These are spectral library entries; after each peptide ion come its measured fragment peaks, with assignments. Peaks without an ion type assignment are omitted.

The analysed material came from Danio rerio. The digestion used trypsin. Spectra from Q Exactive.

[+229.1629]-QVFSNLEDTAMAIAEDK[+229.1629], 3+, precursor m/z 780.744
120.081 <18> F immonium
230.171 <57> tag ion
358.229 <19> b1
376.276 <100> y1
457.299 <28> b2
491.302 <18> y2
620.347 <18> y3
691.389 <87> b4
805.440 <94> b5
918.521 <26> b6
Assignment confidence: firm

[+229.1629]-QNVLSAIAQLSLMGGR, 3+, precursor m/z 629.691
175.119 <14> y1
200.103 <31> int. AQ
230.170 <12> tag ion
289.162 <13> y3
313.189 <13> int. IAQ
358.229 <29> b1
403.177 <15> y4-NH3
420.203 <11> y4
472.272 <88> b2
533.287 <14> y5
543.346 <13> a3
571.340 <100> b3
620.317 <64> y6
684.426 <16> b4
733.405 <55> y7
753.446 <93> b5-H2O
771.456 <75> b5
824.483 <33> b6-H2O
842.492 <77> b6
861.457 <17> y8
932.498 <37> y9
955.584 <12> b7
1045.577 <11> y10
Assignment confidence: firm

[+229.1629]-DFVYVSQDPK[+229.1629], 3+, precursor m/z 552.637
120.081 <8> F immonium
136.076 <45> Y immonium
230.171 <68> tag ion
345.198 <26> b1
376.278 <24> y1
473.329 <100> y2
492.268 <50> b2
591.335 <69> b3
754.395 <37> b4
Assignment confidence: firm